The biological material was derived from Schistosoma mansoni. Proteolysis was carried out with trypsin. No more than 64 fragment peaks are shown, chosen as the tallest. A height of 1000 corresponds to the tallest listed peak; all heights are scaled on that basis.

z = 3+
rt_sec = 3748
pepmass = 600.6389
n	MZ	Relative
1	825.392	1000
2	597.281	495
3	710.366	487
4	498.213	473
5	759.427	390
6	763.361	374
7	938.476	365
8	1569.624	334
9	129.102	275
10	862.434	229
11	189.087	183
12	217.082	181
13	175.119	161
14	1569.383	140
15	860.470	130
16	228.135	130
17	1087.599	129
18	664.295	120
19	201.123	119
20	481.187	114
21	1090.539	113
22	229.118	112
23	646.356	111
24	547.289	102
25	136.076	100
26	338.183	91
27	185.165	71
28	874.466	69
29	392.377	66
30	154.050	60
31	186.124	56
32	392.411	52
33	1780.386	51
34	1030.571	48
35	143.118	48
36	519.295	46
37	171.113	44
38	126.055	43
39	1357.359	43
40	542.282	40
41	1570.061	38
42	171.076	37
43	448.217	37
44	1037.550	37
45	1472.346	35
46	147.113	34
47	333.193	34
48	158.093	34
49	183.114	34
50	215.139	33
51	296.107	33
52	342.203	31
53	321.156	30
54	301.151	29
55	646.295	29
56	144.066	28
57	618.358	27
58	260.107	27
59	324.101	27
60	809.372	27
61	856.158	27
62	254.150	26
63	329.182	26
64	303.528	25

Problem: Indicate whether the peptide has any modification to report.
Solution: Yes, the peptide has carbamidomethylation on C13.

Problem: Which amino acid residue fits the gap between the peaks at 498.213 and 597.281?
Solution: Gap: 99.068 | Match: valine (V) | Residue mass: 99.068

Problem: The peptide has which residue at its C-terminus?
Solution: Arginine, i.e. R.

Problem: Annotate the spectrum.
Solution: y6 (825.392) | y4 (597.281) | y5 (710.366) | y3 (498.213) | b7 (763.361) | y7 (938.476) | b8 (862.434) | a2 (189.087) | b2 (217.082) | y1 (175.119) | b6 (664.295) | ID-CO internal (201.123) | y3-NH3 (481.187) | b10 (1090.539) | ID internal (229.118) | immonium Y (136.076) | y2 (338.183) | GK internal (186.124) | FGKD internal (448.217) | y8 (1037.550) | FGK internal (333.193) | y1-NH3 (158.093) | C(+57.02)Y-CO internal (296.107) | IDL internal (342.203) | y2-NH3 (321.156) | GKD internal (301.151) | VC(+57.02) internal (260.107) | C(+57.02)Y internal (324.101)

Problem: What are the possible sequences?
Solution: SEFGKDVVIDLVC(+57.02)YR, 99%

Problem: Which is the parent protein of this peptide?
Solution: 2-oxoglutarate dehydrogenase complex component E1 (A0A3Q0KF78), residues 478 to 492.

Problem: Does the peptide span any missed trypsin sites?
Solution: The chain stayed uncut after K5, which makes 1.

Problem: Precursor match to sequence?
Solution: The computed m/z is 600.6381; the error is therefore +1.4 ppm.

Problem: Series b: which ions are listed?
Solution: b2, b6, b7, b8 and b10.